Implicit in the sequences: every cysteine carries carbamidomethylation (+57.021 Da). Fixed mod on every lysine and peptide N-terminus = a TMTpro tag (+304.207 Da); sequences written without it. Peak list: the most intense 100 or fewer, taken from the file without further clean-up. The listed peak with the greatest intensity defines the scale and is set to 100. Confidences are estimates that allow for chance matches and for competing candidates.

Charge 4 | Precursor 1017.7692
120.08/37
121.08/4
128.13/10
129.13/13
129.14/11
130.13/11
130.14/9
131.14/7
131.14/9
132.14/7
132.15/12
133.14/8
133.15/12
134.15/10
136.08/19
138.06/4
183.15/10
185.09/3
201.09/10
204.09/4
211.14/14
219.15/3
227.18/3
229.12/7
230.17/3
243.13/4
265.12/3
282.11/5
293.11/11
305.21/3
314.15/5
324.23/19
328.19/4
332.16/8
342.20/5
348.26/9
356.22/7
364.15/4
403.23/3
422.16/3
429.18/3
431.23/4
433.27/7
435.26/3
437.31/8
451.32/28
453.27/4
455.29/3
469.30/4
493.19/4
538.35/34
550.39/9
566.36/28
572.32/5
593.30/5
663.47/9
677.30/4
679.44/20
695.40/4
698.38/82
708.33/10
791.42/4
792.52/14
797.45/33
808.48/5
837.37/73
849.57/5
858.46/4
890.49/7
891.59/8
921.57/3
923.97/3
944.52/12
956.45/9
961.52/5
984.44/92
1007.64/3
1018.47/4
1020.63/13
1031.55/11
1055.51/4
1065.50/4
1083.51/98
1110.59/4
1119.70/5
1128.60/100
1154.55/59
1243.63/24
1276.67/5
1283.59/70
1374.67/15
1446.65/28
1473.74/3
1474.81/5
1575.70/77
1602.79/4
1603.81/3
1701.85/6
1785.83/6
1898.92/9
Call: QCDEFVAEYEPLLLEILVEVMDPSFVCSK
Est. probability: 99%
Other contenders: none close
PTMs: only the fixed ones | Elemental formula: C171[13C]14H289N35[15N]4O56S3 | Mass error: -0.0 ppm | Order not fixed by the main ion series: P11-L12, L14-L17
Fragment annotation: 1128.60 y7, 1083.51 b6, 984.44 b5, 698.38 y3, 1575.70 b10, 837.37 b4, 1283.59 b8, 1154.55 b7, 120.08 imm. F, 538.35 y2, 797.45 y4, 1446.65 b9, 451.32 y1, 566.36 int PLLLE, 1243.63 y8, 679.44 int PLLLEI, 136.08 imm. Y, 324.23 int PLL, 1374.67 y9, 211.14 int PL, 129.13 reporter ion, 133.15 reporter ion, 132.15 reporter ion, 944.52 y5, 130.13 reporter ion, 129.14 reporter ion, 293.11 int EY, 1031.55 y6, 128.13 reporter ion, 708.33 b3, 183.15 int PL-CO, 134.15 reporter ion, 201.09 int AE, 130.14 reporter ion, 131.14 reporter ion, 956.45 a5, 1898.92 b13, 133.14 reporter ion, 332.16 int PSF, 437.31 int PLLL, 132.14 reporter ion, 356.22 int LLE, 229.12 int VE, 131.14 reporter ion, 433.27 b1, 1785.83 b12, 1701.85 y12, 314.15 int PSF-H2O, 342.20 int LVE, 593.30 b2, 469.30 int LLLE, 1055.51 a6, 328.19 int VEV, 431.23 int PSFV, 364.15 int AEY, 453.27 int EPLL, 243.13 int LE, 493.19 int AEYE, 1602.79 y11, 121.08 imm. F M+1, 1065.50 b6-H2O, 1110.59 y7-H2O, 455.29 int EILV, 1473.74 y10, 422.16 int EYE, 227.18 int LL, 265.12 int EY-CO, 305.21 tag ion, 185.09 int PS

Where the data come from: The biological source of the sample is Rattus norvegicus. Digestion of the proteins employed trypsin. Spectra from Q Exactive HF.